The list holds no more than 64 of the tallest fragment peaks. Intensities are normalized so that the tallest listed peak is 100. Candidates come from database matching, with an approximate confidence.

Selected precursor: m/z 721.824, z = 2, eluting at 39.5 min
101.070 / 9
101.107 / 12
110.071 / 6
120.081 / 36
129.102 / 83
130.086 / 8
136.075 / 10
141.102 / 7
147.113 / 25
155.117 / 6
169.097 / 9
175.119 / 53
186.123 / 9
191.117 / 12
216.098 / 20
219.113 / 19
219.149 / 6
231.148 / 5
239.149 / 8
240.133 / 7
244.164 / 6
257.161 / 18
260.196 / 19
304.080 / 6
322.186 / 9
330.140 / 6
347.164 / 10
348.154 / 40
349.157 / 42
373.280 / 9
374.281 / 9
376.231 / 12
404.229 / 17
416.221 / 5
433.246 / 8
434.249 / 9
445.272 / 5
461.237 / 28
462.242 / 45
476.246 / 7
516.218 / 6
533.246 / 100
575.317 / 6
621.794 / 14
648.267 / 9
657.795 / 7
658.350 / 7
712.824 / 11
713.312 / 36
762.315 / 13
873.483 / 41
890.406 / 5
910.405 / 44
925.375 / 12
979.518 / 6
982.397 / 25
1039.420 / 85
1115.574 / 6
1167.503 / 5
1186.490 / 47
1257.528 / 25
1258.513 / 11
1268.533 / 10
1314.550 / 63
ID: KGAFGGYNDWGDR [secure, 99%]
Modifications: none
Chemical formula: C64H87N19O20
Monoisotopic mass: 1441.6375 Da
Matched intensity: 58%
Backbone bonds with an ion: 11 of 12
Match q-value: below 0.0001
Observed mass: 1441.633 Da
Explained peaks: 533.246 is y4, 1039.420 is y9, 1314.550 is y12, 175.119 is y1, 1186.490 is y10, 910.405 is b9, 713.312 is parent-NH3²⁺, 120.081 is imm F, 1257.528 is y11, 982.397 is y8, 219.113 is int(AF), 257.161 is b3, 404.229 is b4, 762.315 is y6, 925.375 is y7, 101.107 is a1, 376.231 is a4, 191.117 is int(AF-CO), 712.824 is parent-H2O²⁺, 1268.533 is b12, 347.164 is y3, 136.075 is imm Y, 169.097 is b2-NH3, 648.267 is y5, 186.123 is b2, 239.149 is b3-H2O, 240.133 is b3-NH3, 330.140 is y3-NH3, 516.218 is y4-NH3

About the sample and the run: Sample: Maribacter sp. MAR_2009_72. Conditions of this sample: strain: MAR_2009_72 (DSM 29384); material: cells; medium: HaHa_100V with 0.3 g/L casamino acids; treatment: galactose; dose: 2 g/L; time: harvest at OD600 0.25. The peptides result from digestion with trypsin. How were the spectra acquired? On Q Exactive HF, using HCD.